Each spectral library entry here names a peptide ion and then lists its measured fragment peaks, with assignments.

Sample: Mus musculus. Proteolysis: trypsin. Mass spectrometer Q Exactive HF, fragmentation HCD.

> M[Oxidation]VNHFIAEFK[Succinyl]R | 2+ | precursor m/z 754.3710
101.072 9
110.072 100 imm. H
120.081 31 imm. F
129.103 48
130.065 8
130.086 21
133.087 10
136.076 36
147.112 27
155.118 33
156.076 8
156.090 7
158.092 10 y1-NH3+
159.077 8
159.092 24
168.102 19
169.133 10
171.112 12
175.105 7
175.119 96 y1+
180.102 58
183.113 19 b2-CH4SO+
184.097 87
186.087 7
197.129 8
201.124 13
204.134 25
212.104 15
218.007 12
218.034 36
219.116 51 a2+
224.114 16
235.083 17
240.134 7
247.110 31 b2+
252.110 37
261.128 16
285.134 15
288.201 7
297.155 14 b3-CH4SO+
303.173 7
304.689 8
305.183 28
361.157 26 b3+
364.188 23
379.173 7
399.178 10 internal NHF
406.220 21
434.214 18 b4-CH4SO+
450.288 9
470.218 19 a4+
471.298 11
497.309 8
498.211 23 b4+
505.202 7
515.320 65
524.291 7
536.254 7
550.302 25 y3+
553.286 9
564.261 7
574.300 20 y8++
576.781 7
581.288 17 b5-CH4SO+
605.292 9
614.294 11
617.287 14 a5+
631.321 21 y9++
640.359 22
645.282 14 b5+
650.360 12
663.854 9
672.365 19
674.860 10
679.343 14 y4+
681.357 7
686.340 10
690.368 62
691.351 11
694.363 9
695.866 18
697.330 7
704.406 42
704.879 80
708.860 9
713.862 19
722.372 45 precursor-CH4SO++
726.375 8
745.877 43
750.380 68 y5+
763.446 19
863.463 68 y6+
889.474 14
910.521 27
911.507 8
1010.531 67 y7+
1047.571 7
1147.592 16 y8+
1261.631 10 y9+
1470.802 17
Match confidence: 99%